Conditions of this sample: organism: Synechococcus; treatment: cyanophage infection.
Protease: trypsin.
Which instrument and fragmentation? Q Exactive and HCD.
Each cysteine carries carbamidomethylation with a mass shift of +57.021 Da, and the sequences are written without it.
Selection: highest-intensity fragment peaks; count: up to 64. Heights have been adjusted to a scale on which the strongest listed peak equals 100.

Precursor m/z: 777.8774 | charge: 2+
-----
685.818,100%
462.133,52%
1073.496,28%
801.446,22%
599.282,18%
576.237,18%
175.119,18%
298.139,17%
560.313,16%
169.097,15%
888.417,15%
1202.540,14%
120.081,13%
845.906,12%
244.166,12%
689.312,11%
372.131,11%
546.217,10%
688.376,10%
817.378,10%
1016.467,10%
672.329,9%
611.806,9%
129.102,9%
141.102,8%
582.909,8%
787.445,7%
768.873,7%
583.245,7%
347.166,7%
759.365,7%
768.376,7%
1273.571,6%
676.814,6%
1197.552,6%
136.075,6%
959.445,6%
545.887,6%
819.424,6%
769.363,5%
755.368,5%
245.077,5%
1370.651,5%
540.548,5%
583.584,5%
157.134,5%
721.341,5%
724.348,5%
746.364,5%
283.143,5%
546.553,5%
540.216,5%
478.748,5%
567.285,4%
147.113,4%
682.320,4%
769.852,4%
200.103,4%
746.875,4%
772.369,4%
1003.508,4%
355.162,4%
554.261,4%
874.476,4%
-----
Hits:
1. LAPAEGGAAQLGGDGDR (99%)
Mods: none; Chemical formula: C63H103N21O25; Error: -2.0 ppm; Share of listed intensity explained: 47%; Order not fixed by the main ion series: G12-D14, G15-D16
Interpreted peaks: 141.102 int(AP-CO) | 157.134 a2 | 169.097 int(AP) | 175.119 y1 | 200.103 int(AQ) | 298.139 int(PAE) | 347.166 y3 | 355.162 int(PAEG) | 576.237 y6 | 676.814 y15-H2O++ | 685.818 y15++ | 689.312 y7 | 721.341 y16++ | 768.873 prec-H2O++ | 769.363 prec-NH3++ | 817.378 y8 | 888.417 y9 | 959.445 y10 | 1016.467 y11 | 1073.496 y12 | 1202.540 y13 | 1273.571 y14